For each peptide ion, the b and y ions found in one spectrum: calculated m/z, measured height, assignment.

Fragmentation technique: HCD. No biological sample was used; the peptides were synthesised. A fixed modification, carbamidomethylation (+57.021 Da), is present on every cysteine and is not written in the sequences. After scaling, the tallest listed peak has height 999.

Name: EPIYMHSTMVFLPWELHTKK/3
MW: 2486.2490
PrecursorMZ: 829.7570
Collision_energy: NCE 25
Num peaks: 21
147.113 90 y_1+
340.187 43 b_3+
513.314 57 y_4+
519.790 583 y_8++
576.332 65 y_9++
595.273 109 b_10++
626.398 59 y_5+
668.807 95 b_11++
725.349 65 b_12++
755.441 72 y_6+
858.961 83 y_14++
927.490 147 y_15++
941.520 103 y_7+
993.010 69 y_16++
1038.573 999 y_8+
1074.542 129 y_17++
1131.084 49 y_18++
1189.538 94 b_10+
1298.726 61 y_10+
1336.606 121 b_11+
1449.691 94 b_12+

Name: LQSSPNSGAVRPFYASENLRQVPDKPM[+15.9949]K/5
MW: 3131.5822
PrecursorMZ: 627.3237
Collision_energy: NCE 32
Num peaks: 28
147.113 137 y_1+
242.150 999 b_2+
294.148 75 y_2+
329.182 217 b_3+
366.191 112 y_6++
391.201 668 y_3+
416.214 101 b_4+
513.267 50 b_5+
519.296 439 y_4+
671.349 228 b_13++
671.369 228 y_11++
679.347 63 y_17+++
731.376 472 y_6+
731.381 472 y_18+++
735.890 112 y_12++
764.404 335 y_19+++
779.406 302 y_13++
788.083 200 y_20+++
801.412 140 b_22+++
807.090 599 y_21+++
814.925 148 y_14++
830.444 196 y_7+
836.101 798 y_22+++
874.115 709 y_23+++
896.437 67 b_17++
896.457 67 y_15++
906.466 523 y_24+++
1018.517 90 y_17++

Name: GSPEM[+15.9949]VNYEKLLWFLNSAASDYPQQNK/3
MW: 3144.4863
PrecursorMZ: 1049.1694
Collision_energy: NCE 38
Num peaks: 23
145.061 20 b_2+
147.113 55 y_1+
242.114 14 b_3+
261.156 155 y_2+
371.156 48 b_4+
389.214 149 y_3+
517.273 42 y_4+
518.192 37 b_5+
561.265 37 y_10++
614.326 999 y_5+
617.260 23 b_6+
777.389 278 y_6+
892.416 68 y_7+
979.448 150 y_8+
1050.485 133 y_9+
1121.522 68 y_10+
1208.554 51 y_11+
1264.588 39 b_11+
1314.658 22 y_22++
1322.597 51 y_12+
1377.672 30 b_12+
1435.681 24 y_13+
1768.829 15 y_15+

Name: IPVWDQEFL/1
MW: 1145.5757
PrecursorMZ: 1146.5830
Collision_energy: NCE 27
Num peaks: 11
211.144 187 b_2+
279.170 56 y_2+
310.213 222 b_3+
496.292 235 b_4+
536.271 51 y_4+
611.319 555 b_5+
739.377 368 b_6+
837.378 250 y_6+
868.420 999 b_7+
1015.488 563 b_8+
1033.499 469 y_8+